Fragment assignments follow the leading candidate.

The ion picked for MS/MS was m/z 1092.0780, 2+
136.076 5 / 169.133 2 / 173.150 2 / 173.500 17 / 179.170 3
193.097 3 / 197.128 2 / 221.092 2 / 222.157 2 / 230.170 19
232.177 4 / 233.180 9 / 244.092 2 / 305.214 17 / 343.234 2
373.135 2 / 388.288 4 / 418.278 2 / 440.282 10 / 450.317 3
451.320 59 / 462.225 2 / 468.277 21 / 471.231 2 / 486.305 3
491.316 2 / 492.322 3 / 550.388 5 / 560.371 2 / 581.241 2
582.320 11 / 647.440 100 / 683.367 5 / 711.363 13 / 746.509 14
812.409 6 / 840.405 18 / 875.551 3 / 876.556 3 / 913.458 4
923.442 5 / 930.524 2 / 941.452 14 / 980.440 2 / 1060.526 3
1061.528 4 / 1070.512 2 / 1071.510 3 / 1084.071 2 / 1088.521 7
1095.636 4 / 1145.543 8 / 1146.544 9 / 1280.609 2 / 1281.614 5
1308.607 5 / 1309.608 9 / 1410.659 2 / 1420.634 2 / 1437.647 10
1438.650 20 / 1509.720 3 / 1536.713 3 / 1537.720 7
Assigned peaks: imm. Y 136.076, internal VP-CO 169.133, internal GY-CO 193.097, internal VP 197.128, internal GY 221.092, internal NE 244.092, tag ion 305.214, internal NEE 373.135, a(1)+ 440.282, y(1)+ 451.320, b(1)+ 468.277, y(2)+ 550.388, b(2)+ 582.320, y(3)+ 647.440, a(3)+ 683.367, b(3)+ 711.363, y(4)+ 746.509, a(4)+ 812.409, b(4)+ 840.405, y(5)+ 875.551, y(5)+ isotope 876.556, a(5)+ 913.458, b(5)-H2O+ 923.442, b(5)+ 941.452, a(6)+ 1060.526, a(6)+ isotope 1061.528, b(6)-H2O+ 1070.512, b(6)+ 1088.521, y(7)+ 1095.636, b(7)+ 1145.543, b(7)+ isotope 1146.544, a(8)+ 1280.609, b(8)+ 1308.607, b(9)-NH3+ 1420.634, b(9)+ 1437.647, b(10)+ 1536.713
Suggested sequence: [+304.2071]-YNEETFGYEVPVK[+304.2071]
Probability: 0.99
Modified residues: a TMTpro tag on the N-terminus and a TMTpro tag on K13
Chemical formula: C89[13C]14H153N17[15N]4O30
Calculated monoisotopic mass: 2182.1443 Da
Bond coverage: 12 of 12
Protein's organism: Rattus norvegicus
Precursor neutral mass: 2182.141 Da
Residues the ladder does not order: none

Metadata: Biological source: Rattus norvegicus. Protein cleavage by trypsin. Acquisition: HCD on Orbitrap Fusion.